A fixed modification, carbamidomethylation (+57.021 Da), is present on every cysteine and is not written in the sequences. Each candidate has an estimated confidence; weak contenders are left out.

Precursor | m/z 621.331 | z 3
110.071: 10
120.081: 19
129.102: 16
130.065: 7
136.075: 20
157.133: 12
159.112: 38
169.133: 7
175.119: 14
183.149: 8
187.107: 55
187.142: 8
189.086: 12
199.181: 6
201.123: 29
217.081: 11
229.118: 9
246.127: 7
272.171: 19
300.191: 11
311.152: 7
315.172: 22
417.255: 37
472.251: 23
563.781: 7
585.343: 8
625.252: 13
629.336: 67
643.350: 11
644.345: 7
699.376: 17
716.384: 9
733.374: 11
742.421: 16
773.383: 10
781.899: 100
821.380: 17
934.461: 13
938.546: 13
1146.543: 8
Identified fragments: 159.112 (a2), 187.107 (b2), 300.191 (b3), 315.172 (y5^2+), 417.255 (y3), 629.336 (y5), 733.374 (y14^2+), 742.421 (y6), 773.383 (y15-NH3^2+), 781.899 (y15^2+), 938.546 (y8)
Assignment: SVLPPDGNGSPVLPDKRN, probability 90%
Backbone bonds with an ion: 7 of 17 | Taxon: Homo sapiens | Observed mass: 1860.971 Da | Order not shown by the fragments: S1-V2, P5-S10, P11-V12, P14-D15, K16-N18

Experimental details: Sample source (organism): Homo sapiens. Conditions of this sample: extract: K-GG peptide immunoprecipitation; dose: 15 mg protein input. Fragment ions were generated by HCD.